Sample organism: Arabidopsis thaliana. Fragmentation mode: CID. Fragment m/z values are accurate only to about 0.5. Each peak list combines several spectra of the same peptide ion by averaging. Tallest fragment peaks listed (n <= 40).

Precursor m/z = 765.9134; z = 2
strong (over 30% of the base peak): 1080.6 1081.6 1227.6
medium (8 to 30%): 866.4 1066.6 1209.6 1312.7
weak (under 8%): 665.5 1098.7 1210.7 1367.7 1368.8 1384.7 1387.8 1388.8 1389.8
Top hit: (itraq8)-C(cam)SQWVDK(itraq8)
Confidence: 0.95
Calculated monoisotopic mass: 1529.8122 Da
Matched intensity: 65%
Cleavages seen: 3 of 6
Stretches of unproven order: S2-W4, V5-D6
Assigned peaks: 1080.6: b6; 1081.6: b6 iso1; 1066.6: y6; 866.4: b4; 665.5: y3